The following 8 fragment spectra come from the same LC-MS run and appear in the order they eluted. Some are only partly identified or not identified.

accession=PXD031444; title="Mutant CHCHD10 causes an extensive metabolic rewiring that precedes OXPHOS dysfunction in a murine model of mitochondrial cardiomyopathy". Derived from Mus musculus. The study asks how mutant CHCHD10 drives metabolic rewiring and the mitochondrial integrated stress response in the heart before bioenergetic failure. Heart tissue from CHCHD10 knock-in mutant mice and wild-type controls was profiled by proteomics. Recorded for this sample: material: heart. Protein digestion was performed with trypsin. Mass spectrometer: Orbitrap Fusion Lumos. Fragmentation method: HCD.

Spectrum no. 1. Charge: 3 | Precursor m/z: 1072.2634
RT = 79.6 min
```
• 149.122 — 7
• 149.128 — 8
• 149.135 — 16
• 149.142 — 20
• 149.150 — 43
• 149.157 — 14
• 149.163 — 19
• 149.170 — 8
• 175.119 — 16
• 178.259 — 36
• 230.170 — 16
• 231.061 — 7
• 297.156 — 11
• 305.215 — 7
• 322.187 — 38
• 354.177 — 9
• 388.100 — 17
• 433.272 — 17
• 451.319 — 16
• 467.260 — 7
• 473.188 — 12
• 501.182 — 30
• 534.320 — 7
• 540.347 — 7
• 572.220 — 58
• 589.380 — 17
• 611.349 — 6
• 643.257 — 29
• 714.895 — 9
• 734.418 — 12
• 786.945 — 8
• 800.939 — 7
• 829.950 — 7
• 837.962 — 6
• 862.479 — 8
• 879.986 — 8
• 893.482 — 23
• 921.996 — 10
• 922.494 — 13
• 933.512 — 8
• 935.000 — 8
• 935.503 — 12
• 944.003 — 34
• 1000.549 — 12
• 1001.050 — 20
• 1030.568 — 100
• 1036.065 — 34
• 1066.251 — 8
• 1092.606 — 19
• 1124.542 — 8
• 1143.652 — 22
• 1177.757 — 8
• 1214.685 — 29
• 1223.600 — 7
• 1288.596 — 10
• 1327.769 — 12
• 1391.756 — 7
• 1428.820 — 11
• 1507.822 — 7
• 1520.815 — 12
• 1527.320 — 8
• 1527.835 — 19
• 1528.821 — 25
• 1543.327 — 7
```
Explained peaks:
175.12: y1
322.19: y2
734.42: y6
862.48: y7
933.51: y8
467.26: y8^2+
1030.57: y9
1143.65: y10
1214.69: y11
1327.77: y12
1428.82: y13
433.27: b1
534.32: b2
800.94: b13^2+
893.48: b15^2+
944.00: b16^2+
1000.55: b17^2+
1036.07: b18^2+
1092.61: b19^2+
935.00: b16-H2O^2+
1066.25: parent-NH3^3+
297.16: internal PAQ
354.18: internal PAQG
305.22: whole tag
935.50: b16-H2O^2+ iso1
1001.05: b17^2+ iso1
Peptide: [+304.2071]-QTVNRGPGLGSTQGQTIALPAQGLIEFR picked at isotope +1
Chance of being right: 99%
Alternative assignments: nothing close
Elemental formula: C134[13C]7H234N40[15N]2O43
Matched intensity: 46%
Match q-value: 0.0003
Species: Mus musculus
Precursor neutral mass: 3213.768 Da (M+1 peak)

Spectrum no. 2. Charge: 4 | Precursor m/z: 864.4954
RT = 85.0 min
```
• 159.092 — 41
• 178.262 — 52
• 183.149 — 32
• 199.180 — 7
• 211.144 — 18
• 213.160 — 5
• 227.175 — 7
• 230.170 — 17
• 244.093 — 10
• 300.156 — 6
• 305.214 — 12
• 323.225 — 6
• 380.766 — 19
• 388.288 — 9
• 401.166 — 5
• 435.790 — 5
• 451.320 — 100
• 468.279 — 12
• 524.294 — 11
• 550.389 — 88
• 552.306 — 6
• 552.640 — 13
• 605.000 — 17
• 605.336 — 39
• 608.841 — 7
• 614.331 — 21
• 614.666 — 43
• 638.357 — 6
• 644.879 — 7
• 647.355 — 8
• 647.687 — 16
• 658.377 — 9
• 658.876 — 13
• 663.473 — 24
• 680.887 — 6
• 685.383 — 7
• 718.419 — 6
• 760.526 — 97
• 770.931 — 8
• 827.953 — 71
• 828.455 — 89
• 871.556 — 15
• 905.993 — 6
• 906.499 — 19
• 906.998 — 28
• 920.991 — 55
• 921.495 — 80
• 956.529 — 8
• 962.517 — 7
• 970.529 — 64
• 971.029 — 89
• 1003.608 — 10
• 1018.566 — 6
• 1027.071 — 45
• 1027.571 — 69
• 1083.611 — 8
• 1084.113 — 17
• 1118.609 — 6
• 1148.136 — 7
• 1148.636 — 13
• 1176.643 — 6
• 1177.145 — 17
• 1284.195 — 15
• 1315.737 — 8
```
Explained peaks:
451.32: y1
550.39: y2
663.47: y3
760.53: y4
380.77: y4^2+
1003.61: y6
644.88: y9^2+
468.28: b1
605.34: b2
718.42: b3
608.84: b7^2+
1315.74: b8
658.38: b8^2+
770.93: b11^2+
827.95: b12^2+
552.31: b12^3+
920.99: b13^2+
614.33: b13^3+
970.53: b14^2+
647.36: b14^3+
1027.07: b15^2+
1083.61: b16^2+
1148.14: b17^2+
1176.64: b18^2+
871.56: y5-NH3
183.15: internal PI-CO
199.18: internal LI-CO
211.14: internal PI
213.16: internal VL
227.18: internal LI
244.09: internal DQ
300.16: internal IEG
401.17: internal EGVD
159.09: Imm-W
305.21: whole tag
552.64: b12^3+ iso1
614.67: b13^3+ iso1
647.69: b14^3+ iso1
658.88: b8^2+ iso1
828.46: b12^2+ iso1
921.50: b13^2+ iso1
971.03: b14^2+ iso1
1027.57: b15^2+ iso1
1084.11: b16^2+ iso1
1148.64: b17^2+ iso1
1177.15: b18^2+ iso1
Peptide: [+304.2071]-YHIEVNRVPAGNWVLIEGVDQPIVK[+304.2071] picked at isotope +1
Chance of being right: 98%
Alternative assignments: nothing close
Elemental formula: C147[13C]14H255N37[15N]4O42
Matched intensity: 85%
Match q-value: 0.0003
Species: Mus musculus
Precursor neutral mass: 3453.952 Da (M+1 peak)

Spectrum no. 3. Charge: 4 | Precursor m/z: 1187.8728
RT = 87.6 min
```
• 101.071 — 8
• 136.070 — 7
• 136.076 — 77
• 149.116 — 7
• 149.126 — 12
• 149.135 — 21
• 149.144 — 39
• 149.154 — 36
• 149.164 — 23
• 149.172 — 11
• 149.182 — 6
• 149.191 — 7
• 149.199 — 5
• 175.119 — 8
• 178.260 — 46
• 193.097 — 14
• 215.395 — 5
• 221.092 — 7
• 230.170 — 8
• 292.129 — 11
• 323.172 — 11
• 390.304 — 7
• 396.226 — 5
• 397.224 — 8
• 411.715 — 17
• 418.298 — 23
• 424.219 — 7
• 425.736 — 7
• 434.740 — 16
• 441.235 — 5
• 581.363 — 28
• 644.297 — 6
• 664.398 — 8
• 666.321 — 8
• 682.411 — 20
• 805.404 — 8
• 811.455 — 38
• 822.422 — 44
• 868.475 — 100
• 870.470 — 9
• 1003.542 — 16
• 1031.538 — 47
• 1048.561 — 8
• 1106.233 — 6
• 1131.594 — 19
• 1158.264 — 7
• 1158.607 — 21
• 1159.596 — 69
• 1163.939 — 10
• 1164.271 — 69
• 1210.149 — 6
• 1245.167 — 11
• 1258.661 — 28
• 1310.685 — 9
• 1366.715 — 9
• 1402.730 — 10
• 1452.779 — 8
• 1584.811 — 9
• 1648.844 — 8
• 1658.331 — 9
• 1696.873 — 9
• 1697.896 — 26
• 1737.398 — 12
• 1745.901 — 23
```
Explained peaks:
175.12: y1
822.42: y7
411.72: y7^2+
1245.17: y20^2+
1696.87: y29^2+
1131.59: y29^3+
1163.94: y30^3+
418.30: b1
581.36: b2
682.41: b3
811.46: b4
868.48: b5
1031.54: b6
1159.60: b7
1258.66: b8
1452.78: b10
805.40: y7-NH3
664.40: b3-H2O
390.30: a1
1003.54: a6
193.10: internal GY-CO
221.09: internal GY
292.13: internal YQ
323.17: internal PPGA
424.22: internal PPGAT
101.07: Imm-Q
136.08: Imm-Y
1164.27: y30^3+ iso1
Peptide: [+304.2071]-LYTEGYQVPPGATYTAIEAPK[+304.2071]GEFGVYLVSDGSSRPYR picked at isotope +1
Chance of being right: 90%
Alternative assignments: nothing close
Elemental formula: C205[13C]14H330N48[15N]4O65
Matched intensity: 61%
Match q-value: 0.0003
Species: Mus musculus
Precursor neutral mass: 4747.462 Da (M+1 peak)

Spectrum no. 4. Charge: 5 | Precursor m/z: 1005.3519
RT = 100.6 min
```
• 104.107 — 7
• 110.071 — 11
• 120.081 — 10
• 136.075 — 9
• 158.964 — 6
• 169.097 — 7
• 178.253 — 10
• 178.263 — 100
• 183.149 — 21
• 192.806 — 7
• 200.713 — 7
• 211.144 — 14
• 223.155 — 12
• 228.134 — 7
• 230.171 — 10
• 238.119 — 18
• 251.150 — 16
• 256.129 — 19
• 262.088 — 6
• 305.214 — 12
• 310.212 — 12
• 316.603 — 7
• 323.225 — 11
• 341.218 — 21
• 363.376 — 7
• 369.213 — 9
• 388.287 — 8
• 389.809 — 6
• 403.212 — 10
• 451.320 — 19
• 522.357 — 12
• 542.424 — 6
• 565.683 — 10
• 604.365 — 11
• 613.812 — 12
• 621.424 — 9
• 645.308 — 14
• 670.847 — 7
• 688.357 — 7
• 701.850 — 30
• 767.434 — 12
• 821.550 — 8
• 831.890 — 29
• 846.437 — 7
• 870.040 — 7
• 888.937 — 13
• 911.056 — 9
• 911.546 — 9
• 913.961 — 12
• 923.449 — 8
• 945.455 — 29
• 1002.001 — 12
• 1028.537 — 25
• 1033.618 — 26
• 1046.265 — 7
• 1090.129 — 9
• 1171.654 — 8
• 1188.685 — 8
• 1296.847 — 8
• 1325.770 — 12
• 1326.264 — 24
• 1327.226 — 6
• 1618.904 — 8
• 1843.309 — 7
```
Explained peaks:
403.21: y3
1033.62: y6
911.06: y10^2+
1325.77: y17^2+
645.31: b9^2+
701.85: b10^2+
831.89: b12^2+
945.46: b14^2+
1002.00: b15^2+
238.12: internal PTG-H2O
256.13: internal PTG
310.21: internal PIV
341.22: internal LNL
369.21: internal LPTG
110.07: Imm-H
136.08: Imm-Y
305.21: whole tag
1326.26: y17^2+ iso1
Peptide: [+304.2071]-HLEGM[+15.9949]SDQAIMELNLPTGIPIVYELDQNLK[+304.2071]PTK[+304.2071]PMR picked at isotope +2
Chance of being right: 45%
Alternative assignments: [+304.2071]-HLEGM[+15.9949]SDQAIMELNLPTGIPIVYELDQN[+0.9840]LK[+304.2071]PTK[+304.2071]PMR picked at isotope +1 (25%); [+304.2071]-HLEGM[+15.9949]SDQAIMELNLPTGIPIVYELDQ[+0.9840]NLK[+304.2071]PTK[+304.2071]PMR picked at isotope +1 (10%); [+304.2071]-H[+15.9949]LEGMSDQAIMELNLPTGIPIVYELDQNLK[+304.2071]PTK[+304.2071]PMR picked at isotope +2 (5%)
Species: Mus musculus
Precursor neutral mass: 5021.723 Da (M+2 peak)

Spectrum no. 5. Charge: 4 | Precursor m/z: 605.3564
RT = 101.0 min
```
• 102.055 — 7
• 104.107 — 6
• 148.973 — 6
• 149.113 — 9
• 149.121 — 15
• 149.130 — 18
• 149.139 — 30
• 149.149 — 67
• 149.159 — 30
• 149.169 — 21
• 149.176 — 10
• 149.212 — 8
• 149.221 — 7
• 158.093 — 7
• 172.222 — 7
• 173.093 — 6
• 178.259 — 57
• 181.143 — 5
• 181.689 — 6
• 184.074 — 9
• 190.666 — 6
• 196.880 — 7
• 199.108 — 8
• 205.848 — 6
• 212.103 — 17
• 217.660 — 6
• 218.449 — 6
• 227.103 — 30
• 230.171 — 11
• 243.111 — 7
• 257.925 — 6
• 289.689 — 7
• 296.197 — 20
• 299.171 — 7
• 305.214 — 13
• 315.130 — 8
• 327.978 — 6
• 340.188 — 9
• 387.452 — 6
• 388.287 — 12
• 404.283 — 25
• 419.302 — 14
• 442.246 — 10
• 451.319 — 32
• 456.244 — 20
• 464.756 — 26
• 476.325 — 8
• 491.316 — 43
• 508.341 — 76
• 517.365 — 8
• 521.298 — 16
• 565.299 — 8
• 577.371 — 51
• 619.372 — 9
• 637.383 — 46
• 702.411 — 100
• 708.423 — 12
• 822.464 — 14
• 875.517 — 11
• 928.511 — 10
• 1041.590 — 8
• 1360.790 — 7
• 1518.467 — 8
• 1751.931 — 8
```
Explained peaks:
451.32: y1
508.34: y2
637.38: y3
708.42: y4
822.46: y5
404.28: b1
491.32: b2
702.41: b4
928.51: b6
1041.59: b7
619.37: y3-H2O
315.13: internal NAE
340.19: internal PEL
102.06: Imm-E
305.21: whole tag
Peptide: [+304.2071]-VSPNPELLSLLQNAEGK[+304.2071] picked at isotope +1
Chance of being right: 99%
Alternative assignments: nothing close
Elemental formula: C95[13C]14H183N23[15N]4O33
Matched intensity: 38%
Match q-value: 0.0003
Species: Mus musculus
Precursor neutral mass: 2417.396 Da (M+1 peak)

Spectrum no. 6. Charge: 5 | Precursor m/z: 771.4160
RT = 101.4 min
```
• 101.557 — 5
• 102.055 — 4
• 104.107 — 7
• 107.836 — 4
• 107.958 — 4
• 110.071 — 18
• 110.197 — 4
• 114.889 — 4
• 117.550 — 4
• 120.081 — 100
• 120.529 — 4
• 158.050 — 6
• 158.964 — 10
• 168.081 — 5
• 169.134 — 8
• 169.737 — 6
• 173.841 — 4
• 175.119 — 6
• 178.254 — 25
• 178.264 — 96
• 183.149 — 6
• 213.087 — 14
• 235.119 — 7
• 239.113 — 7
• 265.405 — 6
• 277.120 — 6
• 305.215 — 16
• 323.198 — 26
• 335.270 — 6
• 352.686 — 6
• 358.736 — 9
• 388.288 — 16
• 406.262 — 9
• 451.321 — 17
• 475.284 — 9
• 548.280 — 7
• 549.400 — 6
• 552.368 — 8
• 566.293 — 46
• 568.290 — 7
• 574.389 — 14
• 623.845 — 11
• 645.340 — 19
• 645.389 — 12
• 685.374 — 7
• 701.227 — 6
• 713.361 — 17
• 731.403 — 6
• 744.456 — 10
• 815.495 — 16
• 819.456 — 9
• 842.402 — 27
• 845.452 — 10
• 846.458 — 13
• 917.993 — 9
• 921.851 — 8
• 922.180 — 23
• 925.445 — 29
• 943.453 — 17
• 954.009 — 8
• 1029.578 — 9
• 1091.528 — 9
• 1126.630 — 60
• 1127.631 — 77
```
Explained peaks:
175.12: y1
645.34: y5
845.45: y7
1029.58: y9
1126.63: y10
406.26: b1
566.29: b2
713.36: b3
842.40: b4
943.45: b5
925.45: b5-H2O
685.37: a3
213.09: internal PD
235.12: internal HP
239.11: internal TH
277.12: internal FE
645.39: internal PDK[+304.2071]
744.46: internal PDK[+304.2071]V
815.50: internal PDK[+304.2071]VA
102.06: Imm-E
110.07: Imm-H
120.08: Imm-F
305.22: whole tag
846.46: y7 iso1
1127.63: y10 iso1
Peptide: [+304.2071]-TC[+57.0215]FETFPDK[+304.2071]VAIQLNDTHPALSIPELMR picked at isotope +1
Chance of being right: 90%
Alternative assignments: nothing close
Elemental formula: C160[13C]14H277N39[15N]4O50S2
Matched intensity: 56%
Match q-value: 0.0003
Species: Mus musculus
Precursor neutral mass: 3852.044 Da (M+1 peak)

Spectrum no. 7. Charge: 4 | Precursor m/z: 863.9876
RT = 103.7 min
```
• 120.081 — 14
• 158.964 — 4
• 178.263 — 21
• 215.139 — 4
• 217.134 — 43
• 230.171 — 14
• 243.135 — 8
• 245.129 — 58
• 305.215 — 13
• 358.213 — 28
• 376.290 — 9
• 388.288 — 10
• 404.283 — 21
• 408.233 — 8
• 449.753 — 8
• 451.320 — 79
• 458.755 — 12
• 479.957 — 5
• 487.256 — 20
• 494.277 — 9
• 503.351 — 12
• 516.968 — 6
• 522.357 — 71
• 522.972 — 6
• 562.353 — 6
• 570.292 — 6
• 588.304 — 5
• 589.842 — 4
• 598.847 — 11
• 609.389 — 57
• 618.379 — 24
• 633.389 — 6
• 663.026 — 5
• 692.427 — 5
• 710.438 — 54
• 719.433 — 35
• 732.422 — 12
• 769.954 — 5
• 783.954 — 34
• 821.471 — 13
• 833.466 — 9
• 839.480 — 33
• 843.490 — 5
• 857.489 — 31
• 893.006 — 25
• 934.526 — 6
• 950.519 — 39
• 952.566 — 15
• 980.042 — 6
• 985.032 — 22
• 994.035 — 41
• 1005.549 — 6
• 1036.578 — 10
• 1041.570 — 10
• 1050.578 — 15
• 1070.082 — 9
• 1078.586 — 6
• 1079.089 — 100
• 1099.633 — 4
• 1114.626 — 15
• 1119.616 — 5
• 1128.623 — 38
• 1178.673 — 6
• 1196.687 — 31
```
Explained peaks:
451.32: y1
522.36: y2
609.39: y3
710.44: y4
839.48: y5
952.57: y6
1099.63: y7
1196.69: y8
598.85: y8^2+
404.28: b1
503.35: b2
618.38: b3
732.42: b4
833.47: b5
934.53: b6
1005.55: b7
719.43: b8^2+
783.95: b9^2+
857.49: b10^2+
893.01: b11^2+
950.52: b12^2+
994.04: b13^2+
1050.58: b14^2+
1079.09: b15^2+
1128.62: b16^2+
692.43: y4-H2O
821.47: y5-H2O
1178.67: y8-H2O
589.84: y8-H2O^2+
985.03: b13-H2O^2+
1041.57: b14-H2O^2+
1070.08: b15-H2O^2+
1119.62: b16-H2O^2+
376.29: a1
215.14: internal LE-CO
217.13: internal PF-CO
243.14: internal LE
245.13: internal PF
358.21: internal PFL
487.26: internal PFLE
562.35: internal K[+304.2071]E
588.30: internal PFLET
633.39: internal AK[+304.2071]E
120.08: Imm-F
305.22: whole tag
Peptide: [+304.2071]-VVDNTTAK[+304.2071]EFADSLGVPFLETSAK[+304.2071] picked at isotope +1
Chance of being right: 99%
Alternative assignments: nothing close
Elemental formula: C137[13C]21H254N30[15N]6O48
Matched intensity: 87%
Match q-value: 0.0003
Species: Mus musculus
Precursor neutral mass: 3451.921 Da (M+1 peak)

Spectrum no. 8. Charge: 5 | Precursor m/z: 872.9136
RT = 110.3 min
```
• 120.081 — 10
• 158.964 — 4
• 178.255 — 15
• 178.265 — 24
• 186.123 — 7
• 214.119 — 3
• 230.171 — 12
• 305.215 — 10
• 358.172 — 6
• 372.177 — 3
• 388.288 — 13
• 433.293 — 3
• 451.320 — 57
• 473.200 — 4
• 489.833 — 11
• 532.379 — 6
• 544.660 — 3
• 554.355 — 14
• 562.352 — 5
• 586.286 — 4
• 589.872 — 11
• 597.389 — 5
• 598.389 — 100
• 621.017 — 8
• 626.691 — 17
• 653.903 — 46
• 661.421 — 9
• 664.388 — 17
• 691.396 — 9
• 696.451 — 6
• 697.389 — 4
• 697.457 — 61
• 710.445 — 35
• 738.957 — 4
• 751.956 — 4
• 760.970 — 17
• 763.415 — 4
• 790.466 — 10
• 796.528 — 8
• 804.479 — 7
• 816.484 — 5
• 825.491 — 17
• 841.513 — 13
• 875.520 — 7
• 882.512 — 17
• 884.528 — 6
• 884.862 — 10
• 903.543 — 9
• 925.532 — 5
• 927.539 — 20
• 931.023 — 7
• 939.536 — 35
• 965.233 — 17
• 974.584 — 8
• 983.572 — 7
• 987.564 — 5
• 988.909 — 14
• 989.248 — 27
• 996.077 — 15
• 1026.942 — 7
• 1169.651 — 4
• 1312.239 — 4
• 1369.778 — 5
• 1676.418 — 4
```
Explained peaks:
451.32: y1
598.39: y2
697.46: y3
796.53: y4
1169.65: y8
433.29: b2^2+
489.83: b3^2+
554.36: b4^2+
589.87: b5^2+
653.90: b6^2+
710.45: b7^2+
760.97: b8^2+
825.49: b9^2+
882.51: b10^2+
939.54: b11^2+
996.08: b12^2+
841.51: b14^3+
884.53: b15^3+
927.54: b16^3+
965.23: b17^3+
988.91: b18^3+
816.48: b9-H2O^2+
931.02: b11-NH3^2+
987.56: b12-NH3^2+
186.12: internal NV-CO
214.12: internal NV
358.17: internal GSNV
372.18: internal EEL
532.38: internal VK[+304.2071]
562.35: internal K[+304.2071]E
661.42: internal VK[+304.2071]E
691.40: internal K[+304.2071]EE
790.47: internal VK[+304.2071]EE
804.48: internal K[+304.2071]EEL
120.08: Imm-F
305.22: whole tag
884.86: b15^3+ iso1
989.25: b18^3+ iso1
Peptide: [+304.2071]-QK[+304.2071]LEAQLTENNIVK[+304.2071]EELALLDGSNVVFK[+304.2071] picked at isotope +1
Chance of being right: 99%
Alternative assignments: nothing close
Elemental formula: C171[13C]28H332N40[15N]8O58
Matched intensity: 76%
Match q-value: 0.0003
Species: Mus musculus
Precursor neutral mass: 4359.532 Da (M+1 peak)